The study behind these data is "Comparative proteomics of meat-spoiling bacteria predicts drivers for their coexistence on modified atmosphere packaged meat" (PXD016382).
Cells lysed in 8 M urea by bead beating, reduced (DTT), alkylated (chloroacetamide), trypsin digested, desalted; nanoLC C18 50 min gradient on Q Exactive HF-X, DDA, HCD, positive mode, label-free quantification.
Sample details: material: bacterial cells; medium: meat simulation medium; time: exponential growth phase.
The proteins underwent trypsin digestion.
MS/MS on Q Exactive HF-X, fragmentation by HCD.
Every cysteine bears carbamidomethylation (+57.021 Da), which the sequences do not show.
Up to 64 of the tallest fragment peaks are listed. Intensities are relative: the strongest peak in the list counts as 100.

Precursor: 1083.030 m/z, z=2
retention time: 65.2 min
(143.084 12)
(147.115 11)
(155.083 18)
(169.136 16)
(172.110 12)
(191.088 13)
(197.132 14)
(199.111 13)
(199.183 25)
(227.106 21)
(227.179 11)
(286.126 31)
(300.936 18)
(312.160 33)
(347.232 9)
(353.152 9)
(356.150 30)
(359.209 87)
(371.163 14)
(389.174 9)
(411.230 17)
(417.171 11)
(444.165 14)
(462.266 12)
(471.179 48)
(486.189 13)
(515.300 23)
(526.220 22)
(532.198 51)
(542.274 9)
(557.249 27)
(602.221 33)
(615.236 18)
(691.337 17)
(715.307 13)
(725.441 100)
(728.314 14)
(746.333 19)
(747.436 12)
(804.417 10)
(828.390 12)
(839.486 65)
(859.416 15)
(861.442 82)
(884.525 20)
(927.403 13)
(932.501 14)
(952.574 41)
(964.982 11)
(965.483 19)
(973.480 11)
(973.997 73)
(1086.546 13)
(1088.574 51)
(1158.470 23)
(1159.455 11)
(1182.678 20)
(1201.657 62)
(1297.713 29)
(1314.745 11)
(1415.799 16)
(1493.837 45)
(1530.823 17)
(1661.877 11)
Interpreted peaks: 861.442 y8; 973.997 y18(2+); 1201.657 y11; 532.198 int(PGMMD); 1088.574 y10; 286.126 int(MPG); 1297.713 y12-NH3; 965.483 y18-NH3(2+); 691.337 y6; 1530.823 y14; 1415.799 y13; 486.189 b5-H2O; 191.088 a2; 462.266 y4; 147.115 y1; 964.982 y18-H2O(2+); 1314.745 y12; 417.171 int(MPGM); 1661.877 y15; 804.417 y7; 347.232 y3
Call: SMPGMMDTILNIGLNDDTVK, near certain
Calculated monoisotopic mass: 2164.0214 Da; Backbone bonds with an ion: 13 of 19; Observed mass: 2164.045 Da; Residues whose order the peaks leave open: S1-M2, P3-M5, N11-I12, N15-D16, T18-V19